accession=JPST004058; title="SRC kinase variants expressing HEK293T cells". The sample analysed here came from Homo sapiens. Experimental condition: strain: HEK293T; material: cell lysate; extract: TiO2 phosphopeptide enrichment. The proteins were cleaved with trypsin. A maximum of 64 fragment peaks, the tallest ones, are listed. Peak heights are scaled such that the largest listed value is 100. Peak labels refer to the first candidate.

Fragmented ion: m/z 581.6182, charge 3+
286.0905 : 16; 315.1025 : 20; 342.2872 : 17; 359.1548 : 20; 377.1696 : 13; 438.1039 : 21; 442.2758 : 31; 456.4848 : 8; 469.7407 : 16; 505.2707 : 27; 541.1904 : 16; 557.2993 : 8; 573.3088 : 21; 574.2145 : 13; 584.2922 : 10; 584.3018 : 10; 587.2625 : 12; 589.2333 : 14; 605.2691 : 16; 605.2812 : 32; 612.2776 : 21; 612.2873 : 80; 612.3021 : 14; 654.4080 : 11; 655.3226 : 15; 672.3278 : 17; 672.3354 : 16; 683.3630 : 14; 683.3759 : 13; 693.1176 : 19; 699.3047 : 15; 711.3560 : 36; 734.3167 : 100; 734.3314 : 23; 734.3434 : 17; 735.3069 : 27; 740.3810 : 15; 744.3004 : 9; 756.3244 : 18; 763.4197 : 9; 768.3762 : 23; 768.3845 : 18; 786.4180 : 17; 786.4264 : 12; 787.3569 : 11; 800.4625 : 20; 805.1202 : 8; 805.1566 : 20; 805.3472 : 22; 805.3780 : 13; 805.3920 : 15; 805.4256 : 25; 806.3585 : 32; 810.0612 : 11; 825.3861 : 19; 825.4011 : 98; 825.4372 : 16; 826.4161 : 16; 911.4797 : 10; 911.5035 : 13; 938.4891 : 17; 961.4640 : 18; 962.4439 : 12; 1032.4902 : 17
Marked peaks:
377.17: y(3)
605.28: y(5)
734.32: y(6)
805.35: y(7)
1032.49: y(10)
612.29: b(4)
711.36: b(5)
768.38: b(6)
825.40: b(7)
938.49: b(8)
469.74: b(8)^2+
505.27: b(9)^2+
359.15: y(3)-18
587.26: y(5)-18
787.36: y(7)-18
584.29: a(4)
683.36: a(5)
740.38: a(6)
Potential peptides:
- RVLY[Phospho]VGGLAEEVDDK [secure, 99%]
Molecular formula: C73H120N19O28P
Theoretical neutral mass: 1741.8288 Da
Precursor mass error: +2.3 ppm
Matched intensity: 42%
Bond coverage: 8 of 14
Source protein: Peptidyl-prolyl cis-trans isomerase E (PPIE, Q9UNP9)
Location: 6-20
Species: Homo sapiens
Stretches of unproven order: R1-Y4, E11-V12, D13-K15